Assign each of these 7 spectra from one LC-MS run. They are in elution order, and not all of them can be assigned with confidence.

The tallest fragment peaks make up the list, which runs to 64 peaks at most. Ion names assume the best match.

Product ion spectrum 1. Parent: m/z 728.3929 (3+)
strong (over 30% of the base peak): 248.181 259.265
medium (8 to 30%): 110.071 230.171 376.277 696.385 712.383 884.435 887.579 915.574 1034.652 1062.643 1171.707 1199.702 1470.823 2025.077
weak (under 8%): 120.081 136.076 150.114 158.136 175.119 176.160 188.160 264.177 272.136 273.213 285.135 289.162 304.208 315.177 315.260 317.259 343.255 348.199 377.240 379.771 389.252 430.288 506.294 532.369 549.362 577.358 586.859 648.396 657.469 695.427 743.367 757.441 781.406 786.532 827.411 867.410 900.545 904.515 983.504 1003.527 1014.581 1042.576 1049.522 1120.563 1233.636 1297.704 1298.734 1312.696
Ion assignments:
175.12: y1 +R
289.16: y2 +N
712.38: y5 +LYF
827.41: y6 +N[Deamidated]
884.44: y7 +G
983.50: y8 +V
1120.56: y9 +H
786.53: b3 +[TMT6plex]-AK[TMT6plex]Q
915.57: b4 +E
1062.64: b5 +F
1199.70: b6 +H
1470.82: b9 +VGN[Deamidated]
272.14: y2-NH3
867.41: y7-NH3
273.21: a1
887.58: a4
1034.65: a5
1171.71: a6
110.07: H immonium
120.08: F immonium
136.08: Y immonium
230.17: cleaved tag
Candidate sequences: {"[TMT6plex]-AK[TMT6plex]QEFHVGN[Deamidated]LYFNR isolated at M+1": 0.90}

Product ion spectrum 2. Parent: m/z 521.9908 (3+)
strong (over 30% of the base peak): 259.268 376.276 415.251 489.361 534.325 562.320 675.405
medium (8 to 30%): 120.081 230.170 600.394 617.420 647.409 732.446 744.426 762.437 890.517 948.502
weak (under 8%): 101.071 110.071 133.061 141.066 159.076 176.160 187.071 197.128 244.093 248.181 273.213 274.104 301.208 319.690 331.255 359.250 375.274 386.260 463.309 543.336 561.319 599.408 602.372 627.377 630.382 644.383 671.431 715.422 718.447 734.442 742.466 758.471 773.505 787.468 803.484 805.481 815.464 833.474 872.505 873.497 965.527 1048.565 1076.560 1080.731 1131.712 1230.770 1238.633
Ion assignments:
376.28: y1 +K[TMT6plex]
463.31: y2 +S
301.21: b1 +[TMT6plex]-A
543.34: b3 +IE
644.38: b4 +T
359.25: y1-NH3
273.21: a1
101.07: Q immonium
230.17: cleaved tag
Candidate sequences: {"[TMT6plex]-AIETIQTISK[TMT6plex] isolated at M+2": 0.95}

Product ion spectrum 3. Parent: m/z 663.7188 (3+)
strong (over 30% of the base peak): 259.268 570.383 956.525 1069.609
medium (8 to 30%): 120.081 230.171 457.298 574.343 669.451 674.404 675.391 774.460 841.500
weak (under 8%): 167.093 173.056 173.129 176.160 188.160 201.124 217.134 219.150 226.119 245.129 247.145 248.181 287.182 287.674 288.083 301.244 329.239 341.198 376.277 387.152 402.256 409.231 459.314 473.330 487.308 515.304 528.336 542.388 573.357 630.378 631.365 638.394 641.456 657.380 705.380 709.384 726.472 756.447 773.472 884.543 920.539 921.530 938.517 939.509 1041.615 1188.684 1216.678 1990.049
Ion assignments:
376.28: y1 +K[TMT6plex]
459.31: y2 +T[Dehydrated]
573.36: y3 +N
287.18: y3²⁺
674.40: y4 +T
773.47: y5 +V
920.54: y6 +F
329.24: b1 +[TMT6plex]-V
457.30: b2 +Q
570.38: b3 +L
669.45: b4 +V
726.47: b5 +G
841.50: b6 +D
956.53: b7 +D
1069.61: b8 +L
1216.68: b9 +F
657.38: y4-NH3
756.45: y5-NH3
938.52: b7-H2O
939.51: b7-NH3
301.24: a1
542.39: a3
641.46: a4
1041.62: a8
1188.68: a9
173.06: internal GD
173.13: internal VT-CO
201.12: internal VT
219.15: internal FV-CO
247.15: internal FV
288.08: internal GDD
387.15: internal VGDD
120.08: F immonium
230.17: cleaved tag
Candidate sequences: {"[TMT6plex]-VQLVGDDLFVTNT[Dehydrated]K[TMT6plex]": 0.90}

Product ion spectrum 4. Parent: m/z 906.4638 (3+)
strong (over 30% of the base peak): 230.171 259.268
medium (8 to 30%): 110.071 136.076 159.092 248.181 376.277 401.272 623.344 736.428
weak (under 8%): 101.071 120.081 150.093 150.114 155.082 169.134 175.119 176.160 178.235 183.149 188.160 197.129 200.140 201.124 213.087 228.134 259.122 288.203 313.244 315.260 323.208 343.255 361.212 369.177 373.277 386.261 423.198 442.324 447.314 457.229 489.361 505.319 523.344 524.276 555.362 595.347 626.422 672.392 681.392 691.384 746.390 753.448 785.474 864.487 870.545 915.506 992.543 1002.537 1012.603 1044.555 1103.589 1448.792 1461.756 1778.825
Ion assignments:
175.12: y1 +R
288.20: y2 +L
555.36: y5 +PAV
361.21: b1 +[TMT6plex]-M
524.28: b2 +Y
623.34: b3 +V
736.43: b4 +L
864.49: b5 +Q
992.54: b6 +Q
915.51: y8-CH4SO
1002.54: y9-CH4SO
1103.59: y10-CH4SO
595.35: a3
101.07: Q immonium
136.08: Y immonium
230.17: cleaved tag
Candidate sequences: {"[TMT6plex]-MYVLQQLEDAQTSYNM[Oxidation]PAVLR isolated at M+2": 0.90}

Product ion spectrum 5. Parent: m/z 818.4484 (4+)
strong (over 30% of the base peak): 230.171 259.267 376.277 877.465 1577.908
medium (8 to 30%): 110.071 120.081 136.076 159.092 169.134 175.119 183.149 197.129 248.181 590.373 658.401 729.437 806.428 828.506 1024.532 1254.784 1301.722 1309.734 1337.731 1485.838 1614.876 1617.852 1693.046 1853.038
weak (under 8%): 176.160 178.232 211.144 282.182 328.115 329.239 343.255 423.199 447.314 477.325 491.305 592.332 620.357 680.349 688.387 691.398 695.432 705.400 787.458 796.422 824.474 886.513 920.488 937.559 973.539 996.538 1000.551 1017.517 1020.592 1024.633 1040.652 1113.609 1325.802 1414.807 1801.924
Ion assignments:
376.28: y1 +K[TMT6plex]
477.33: y2 +T
695.43: y4 +AF
824.47: y5 +E
937.56: y6 +L
1024.53: y18²⁺
343.26: b1 +[TMT6plex]-L
658.40: b4 +VSE
729.44: b5 +A
828.51: b6 +V
1024.63: b8 +PV
1020.59: y7-CH4SO
110.07: H immonium
120.08: F immonium
230.17: cleaved tag
Candidate sequences: {"[TMT6plex]-LVSEAVPVPVIASGGAGNAQHM[Oxidation]LEAFTK[TMT6plex] isolated at M+3": 0.70, "[TMT6plex]-LVSEAVPVPVIASGGAGN[Deamidated]AQHM[Oxidation]LEAFTK[TMT6plex] isolated at M+2": 0.15, "[TMT6plex]-LVSEAVPVPVIASGGAGNAQ[Deamidated]HM[Oxidation]LEAFTK[TMT6plex] isolated at M+2": 0.05}

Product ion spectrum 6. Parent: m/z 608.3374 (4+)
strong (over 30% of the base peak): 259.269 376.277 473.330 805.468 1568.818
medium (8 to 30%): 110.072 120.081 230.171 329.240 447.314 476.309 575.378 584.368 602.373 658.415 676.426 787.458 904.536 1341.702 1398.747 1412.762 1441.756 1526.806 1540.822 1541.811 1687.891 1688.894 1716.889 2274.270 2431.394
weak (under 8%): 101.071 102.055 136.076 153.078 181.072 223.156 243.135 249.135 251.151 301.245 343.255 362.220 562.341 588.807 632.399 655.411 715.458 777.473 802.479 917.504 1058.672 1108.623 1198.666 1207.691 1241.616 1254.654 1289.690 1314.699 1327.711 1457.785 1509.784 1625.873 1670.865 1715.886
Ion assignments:
376.28: y1 +K[TMT6plex]
473.33: y2 +P
602.37: y3 +E
715.46: y4 +L
1327.71: y9
1398.75: y10 +A
1526.81: y11 +Q
1625.87: y12 +V
329.24: b1 +[TMT6plex]-V
476.31: b2 +F
575.38: b3 +V
676.43: b4 +T
805.47: b5 +E
904.54: b6 +V
1254.65: b9 +QAE[Cation:Na]
1341.70: b10 +S
1568.82: b12 +VQ
1715.89: b13 +F
584.37: y3-H2O
1509.78: y11-NH3
658.42: b4-H2O
787.46: b5-H2O
301.25: a1
777.47: a5
1540.82: a12
1687.89: a13
243.14: internal LE
101.07: Q immonium
102.06: E immonium
120.08: F immonium
230.17: cleaved tag
1688.89: a13 M+1
Candidate sequences: {"[TMT6plex]-VFVTEVQAESVQFLEPK[TMT6plex] with a sodium ion in place of a proton (+21.982 Da) (unlocalised)": 0.90}

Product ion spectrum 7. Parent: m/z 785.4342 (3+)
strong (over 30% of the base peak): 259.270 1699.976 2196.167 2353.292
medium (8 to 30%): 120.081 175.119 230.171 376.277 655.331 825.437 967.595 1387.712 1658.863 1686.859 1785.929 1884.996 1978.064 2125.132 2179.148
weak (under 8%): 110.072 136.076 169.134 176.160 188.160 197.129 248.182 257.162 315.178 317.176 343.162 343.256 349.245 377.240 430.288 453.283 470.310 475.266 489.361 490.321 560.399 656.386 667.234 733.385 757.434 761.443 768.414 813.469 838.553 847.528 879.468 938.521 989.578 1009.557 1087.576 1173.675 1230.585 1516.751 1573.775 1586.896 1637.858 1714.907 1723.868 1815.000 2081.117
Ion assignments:
175.12: y1 +R
470.31: y4 +PVV
838.55: y8
967.60: y9 +E
1586.90: y16
1699.98: y17 +I
1815.00: y18 +D
1978.06: y19 +Y
377.24: b1 +[TMT6plex]-F
655.33: b3 +YD
768.41: b4 +I
825.44: b5 +G
938.52: b6 +I
1009.56: b7 +A
1387.71: b11
1516.75: b12 +E
1573.78: b13 +G
1686.86: b14 +L
1785.93: b15 +V
1885.00: b16 +V
2081.12: b18 +PV
257.16: y2-NH3
453.28: y4-NH3
1087.58: y10-NH3
349.25: a1
1658.86: a14
120.08: F immonium
136.08: Y immonium
230.17: cleaved tag
Candidate sequences: {"[TMT6plex]-FYDIGIAVAADEGLVVPVVR and a sodium ion in place of a proton (+21.982 Da), position not fixed by the fragments": 0.90}

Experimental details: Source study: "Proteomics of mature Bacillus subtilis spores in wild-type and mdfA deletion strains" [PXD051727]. The specimen is from Bacillus subtilis PY79. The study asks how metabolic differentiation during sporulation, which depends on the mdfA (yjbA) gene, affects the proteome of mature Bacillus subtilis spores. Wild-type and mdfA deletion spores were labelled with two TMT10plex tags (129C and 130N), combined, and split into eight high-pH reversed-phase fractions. Experimental condition: strain: PY79; material: mature spores; extract: high pH reversed-phase peptide fraction; fraction: 5. The protein sample was treated with trypsin for digestion. Analysis was carried out on Orbitrap Fusion.